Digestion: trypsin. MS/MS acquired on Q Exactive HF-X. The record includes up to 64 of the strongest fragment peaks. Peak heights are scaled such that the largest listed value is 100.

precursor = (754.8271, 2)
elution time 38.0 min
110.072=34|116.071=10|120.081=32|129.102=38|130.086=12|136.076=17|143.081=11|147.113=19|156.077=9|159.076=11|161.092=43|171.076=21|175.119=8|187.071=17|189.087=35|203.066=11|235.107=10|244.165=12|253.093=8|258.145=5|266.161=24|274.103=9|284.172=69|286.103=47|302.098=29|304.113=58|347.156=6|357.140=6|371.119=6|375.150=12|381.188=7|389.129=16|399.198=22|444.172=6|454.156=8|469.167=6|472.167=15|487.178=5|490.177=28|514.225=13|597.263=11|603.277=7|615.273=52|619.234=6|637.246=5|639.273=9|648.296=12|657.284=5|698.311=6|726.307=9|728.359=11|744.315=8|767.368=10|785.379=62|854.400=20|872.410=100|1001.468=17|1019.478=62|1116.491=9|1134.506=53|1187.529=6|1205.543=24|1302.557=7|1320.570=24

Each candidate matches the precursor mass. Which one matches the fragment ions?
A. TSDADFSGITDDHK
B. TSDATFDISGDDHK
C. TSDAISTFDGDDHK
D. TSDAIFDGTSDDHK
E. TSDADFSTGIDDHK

Answer A: TSDADFSGITDDHK.

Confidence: very strong, 99%
Labelled peaks: 110.07: H immonium, 120.08: F immonium, 129.10: y(1)-18, 130.09: y(1)-17, 147.11: y(1), 159.08: internal DA-28, 161.09: a(2), 171.08: b(2)-18, 187.07: internal DA, 189.09: b(2), 203.07: internal SD, 235.11: internal FS, 253.09: internal DH, 258.15: internal SGI, 266.16: y(2)-18, 274.10: internal SDA, 284.17: y(2), 286.10: b(3)-18, 302.10: internal DAD, 304.11: b(3), 347.16: a(4), 357.14: b(4)-18, 375.15: b(4), 381.19: y(3)-18, 389.13: internal SDAD, 399.20: y(3), 469.17: internal TDDH, 472.17: b(5)-18, 490.18: b(5), 514.23: y(4), 597.26: y(5)-18, 603.28: y(11)^2, 615.27: y(5), 619.23: b(6)-18, 637.25: b(6), 728.36: y(6), 767.37: y(7)-18, 785.38: y(7), 854.40: y(8)-18, 872.41: y(8), 1001.47: y(9)-18, 1019.48: y(9), 1116.49: y(10)-18, 1134.51: y(10), 1187.53: y(11)-18, 1205.54: y(11), 1302.56: y(12)-18, 1320.57: y(12)